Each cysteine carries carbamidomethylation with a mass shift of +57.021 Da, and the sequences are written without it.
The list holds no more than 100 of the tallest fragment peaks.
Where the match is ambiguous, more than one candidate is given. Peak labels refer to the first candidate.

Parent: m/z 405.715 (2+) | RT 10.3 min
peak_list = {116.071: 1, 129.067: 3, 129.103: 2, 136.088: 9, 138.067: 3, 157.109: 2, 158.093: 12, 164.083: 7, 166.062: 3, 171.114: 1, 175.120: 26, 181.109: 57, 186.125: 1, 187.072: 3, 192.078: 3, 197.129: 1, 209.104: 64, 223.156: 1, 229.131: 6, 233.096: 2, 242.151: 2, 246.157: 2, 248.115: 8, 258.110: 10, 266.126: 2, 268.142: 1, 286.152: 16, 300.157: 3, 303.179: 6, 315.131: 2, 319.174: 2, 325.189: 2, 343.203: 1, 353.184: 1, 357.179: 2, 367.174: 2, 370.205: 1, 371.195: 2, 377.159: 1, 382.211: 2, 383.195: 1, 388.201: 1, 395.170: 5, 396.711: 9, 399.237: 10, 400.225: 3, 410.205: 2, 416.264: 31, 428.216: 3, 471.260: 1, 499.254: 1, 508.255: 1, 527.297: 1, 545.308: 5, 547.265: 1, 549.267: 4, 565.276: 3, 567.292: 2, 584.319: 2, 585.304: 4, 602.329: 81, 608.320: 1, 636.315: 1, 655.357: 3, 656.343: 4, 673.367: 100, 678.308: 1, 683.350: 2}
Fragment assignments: 129.067 = int(AG), 157.109 = y1-H2O, 158.093 = y1-NH3, 171.114 = int(LG), 175.120 = y1, 181.109 = a2, 187.072 = int(GE), 209.104 = b2, 229.131 = y2-NH3, 242.151 = int(LGA), 246.157 = y2, 248.115 = b3-H2O, 258.110 = int(AGE), 266.126 = b3, 286.152 = y3-NH3, 300.157 = int(GEL), 303.179 = y3, 357.179 = int(GELG), 367.174 = a4, 371.195 = int(AGEL), 377.159 = b4-H2O, 395.170 = b4, 396.711 = prec-H2O²⁺, 399.237 = y4-NH3, 416.264 = y4, 508.255 = b5, 527.297 = y5-H2O, 545.308 = y5, 547.265 = b6-H2O, 565.276 = b6, 584.319 = y6-H2O, 585.304 = y6-NH3, 602.329 = y6, 608.320 = a7, 636.315 = b7, 655.357 = y7-H2O, 656.343 = y7-NH3, 673.367 = y7
Peptide: HAGELGAR (confidence 0.99)
Modifications: none
Intensity explained: 88%
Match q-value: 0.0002
Neutral mass: 809.415 Da
Specificity: one end was not made by the enzyme
Order not shown by the fragments: none

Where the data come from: The sample was prepared from Moorella thermoacetica ATCC 39073. Experimental condition: strain: ATCC 39073. Enzymatic digestion was performed using trypsin. Which instrument and fragmentation? Orbitrap Fusion Lumos and HCD.